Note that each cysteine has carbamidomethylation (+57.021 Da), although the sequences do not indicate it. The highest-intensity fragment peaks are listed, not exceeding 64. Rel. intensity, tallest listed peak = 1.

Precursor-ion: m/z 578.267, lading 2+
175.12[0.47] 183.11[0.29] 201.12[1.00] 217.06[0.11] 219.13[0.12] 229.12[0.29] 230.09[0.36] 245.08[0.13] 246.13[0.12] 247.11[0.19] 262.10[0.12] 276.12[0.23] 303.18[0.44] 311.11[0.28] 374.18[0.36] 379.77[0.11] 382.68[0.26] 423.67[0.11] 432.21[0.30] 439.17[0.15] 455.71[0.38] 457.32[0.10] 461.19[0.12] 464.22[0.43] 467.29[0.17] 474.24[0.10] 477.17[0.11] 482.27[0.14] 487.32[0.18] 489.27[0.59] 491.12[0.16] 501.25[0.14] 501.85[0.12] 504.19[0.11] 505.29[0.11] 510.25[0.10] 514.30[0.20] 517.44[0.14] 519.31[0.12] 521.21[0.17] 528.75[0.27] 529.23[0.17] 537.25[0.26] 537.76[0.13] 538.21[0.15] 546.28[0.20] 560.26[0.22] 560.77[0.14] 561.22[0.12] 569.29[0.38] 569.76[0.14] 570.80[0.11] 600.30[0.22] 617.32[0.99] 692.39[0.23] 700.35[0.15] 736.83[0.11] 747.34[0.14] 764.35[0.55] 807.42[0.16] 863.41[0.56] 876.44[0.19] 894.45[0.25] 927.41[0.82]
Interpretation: EVYM(ox)QWQR
Confidence: secure
Other contenders: nothing close
Modified residues: oxidation on M4 | Calculated mass: 1154.5179 Da | Bonds covered: 5 of 7 | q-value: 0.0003 | Protein match: AP2 domain transcription factor AP2XII-1 (AP2XII1, S8EQW3) | Organism: Toxoplasma gondii
Peaks accounted for: y(1) 175.12, a(2) 201.12, b(2) 229.12, y(2) 303.18, y(5)++ 382.68, int(YM(ox)Q) 439.17, b(4)-H2O 521.21, y(4) 617.32, y(5) 764.35, y(6)-CH4SO 863.41, y(6) 927.41

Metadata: Sample: Toxoplasma gondii ME49. Proximity-labelling proteomics in Toxoplasma gondii to map protein neighbourhoods of the inner conoid. CF5-TurboID samples were compared with cytosolic TurboID controls, and N- and C-terminal ICAT TurboID fusions were compared with matching controls, with two to three biological replicates each. Biotinylated proteins enriched on streptavidin magnetic beads, separated by SDS-PAGE, in-gel reduced, alkylated and trypsin-digested; peptides analysed by LC-MS/MS on Orbitrap Astral and Orbitrap Eclipse. Experimental condition: extract: streptavidin enrichment of biotinylated proteins, in-gel tryptic digest. Digestion enzyme: trypsin.